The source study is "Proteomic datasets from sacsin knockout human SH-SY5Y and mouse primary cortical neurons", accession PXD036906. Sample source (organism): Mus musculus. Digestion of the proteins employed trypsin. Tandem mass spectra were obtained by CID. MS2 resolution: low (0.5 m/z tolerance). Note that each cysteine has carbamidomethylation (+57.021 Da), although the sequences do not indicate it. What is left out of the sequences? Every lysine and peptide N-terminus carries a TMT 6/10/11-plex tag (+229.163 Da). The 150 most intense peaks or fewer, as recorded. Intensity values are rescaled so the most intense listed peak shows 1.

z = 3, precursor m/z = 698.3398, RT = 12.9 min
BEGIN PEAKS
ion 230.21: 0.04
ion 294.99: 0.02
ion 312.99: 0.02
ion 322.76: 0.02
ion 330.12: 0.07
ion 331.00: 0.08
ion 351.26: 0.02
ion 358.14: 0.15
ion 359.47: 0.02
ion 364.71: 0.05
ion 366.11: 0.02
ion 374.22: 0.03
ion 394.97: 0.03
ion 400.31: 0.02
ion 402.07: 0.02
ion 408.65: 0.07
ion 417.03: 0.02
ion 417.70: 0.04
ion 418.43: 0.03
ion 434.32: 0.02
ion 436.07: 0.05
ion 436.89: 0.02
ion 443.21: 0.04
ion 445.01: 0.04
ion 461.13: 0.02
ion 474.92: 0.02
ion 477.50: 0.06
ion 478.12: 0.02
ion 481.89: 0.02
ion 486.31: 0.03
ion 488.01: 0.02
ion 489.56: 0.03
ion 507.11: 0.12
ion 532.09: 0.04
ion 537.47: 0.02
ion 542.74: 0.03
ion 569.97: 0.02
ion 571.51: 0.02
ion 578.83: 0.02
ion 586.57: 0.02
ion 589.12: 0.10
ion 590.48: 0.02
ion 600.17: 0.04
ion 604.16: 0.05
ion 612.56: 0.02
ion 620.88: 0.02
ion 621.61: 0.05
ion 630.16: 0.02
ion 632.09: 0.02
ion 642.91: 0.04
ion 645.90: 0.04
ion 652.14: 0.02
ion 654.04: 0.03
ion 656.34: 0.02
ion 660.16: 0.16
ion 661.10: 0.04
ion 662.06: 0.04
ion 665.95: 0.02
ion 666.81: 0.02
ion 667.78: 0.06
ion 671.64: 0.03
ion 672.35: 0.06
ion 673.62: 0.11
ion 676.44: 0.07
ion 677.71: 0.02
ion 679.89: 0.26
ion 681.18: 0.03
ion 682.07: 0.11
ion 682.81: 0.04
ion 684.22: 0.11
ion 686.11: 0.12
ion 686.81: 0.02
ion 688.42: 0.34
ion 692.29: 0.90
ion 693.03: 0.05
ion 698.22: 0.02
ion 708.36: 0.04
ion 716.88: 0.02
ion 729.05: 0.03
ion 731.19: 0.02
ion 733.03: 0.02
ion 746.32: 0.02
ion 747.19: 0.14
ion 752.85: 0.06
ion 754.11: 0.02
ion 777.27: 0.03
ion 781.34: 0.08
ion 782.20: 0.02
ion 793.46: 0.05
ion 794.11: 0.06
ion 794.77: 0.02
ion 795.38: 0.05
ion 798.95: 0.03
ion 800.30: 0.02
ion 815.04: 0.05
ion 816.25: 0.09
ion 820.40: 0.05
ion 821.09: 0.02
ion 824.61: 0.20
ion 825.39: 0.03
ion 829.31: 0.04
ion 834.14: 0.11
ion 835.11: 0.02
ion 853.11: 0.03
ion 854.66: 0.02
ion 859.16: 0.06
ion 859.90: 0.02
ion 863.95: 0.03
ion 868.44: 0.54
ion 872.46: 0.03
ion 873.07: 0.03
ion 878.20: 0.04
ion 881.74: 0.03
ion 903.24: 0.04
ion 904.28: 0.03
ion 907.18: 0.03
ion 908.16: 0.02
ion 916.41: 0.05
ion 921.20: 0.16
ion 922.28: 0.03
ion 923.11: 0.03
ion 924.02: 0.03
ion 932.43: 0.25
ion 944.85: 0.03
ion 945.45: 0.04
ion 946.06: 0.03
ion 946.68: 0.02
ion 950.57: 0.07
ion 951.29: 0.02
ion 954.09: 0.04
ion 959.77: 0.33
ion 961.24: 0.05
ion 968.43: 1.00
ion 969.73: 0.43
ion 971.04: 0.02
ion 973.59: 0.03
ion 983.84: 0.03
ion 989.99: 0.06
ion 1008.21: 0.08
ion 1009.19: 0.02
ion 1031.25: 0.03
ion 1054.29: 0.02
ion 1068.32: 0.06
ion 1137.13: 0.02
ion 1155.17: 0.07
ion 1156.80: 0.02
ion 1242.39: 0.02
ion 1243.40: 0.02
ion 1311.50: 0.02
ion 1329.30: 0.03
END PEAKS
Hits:
* QSSGASSSSFSSSR[Methyl]ASSSR | moderate
Measured neutral mass: 2091.998 Da
Annotation: b1 = 358.14, y4 = 436.07, b2 = 445.01, y5 = 507.11, b3 = 532.09, b4 = 589.12, b5 = 660.16, b5 13C = 661.10, y13²⁺ = 673.62, prec-H2O³⁺ = 692.29, b6 = 747.19, b7-H2O or y17-NH3²⁺ = 816.25, y17²⁺ = 824.61, b7 or y8-NH3 = 834.14, y18²⁺ = 868.44, b8 = 921.20, b8 13C = 922.28, b18²⁺ = 959.77, b9 = 1008.21, b9 13C = 1009.19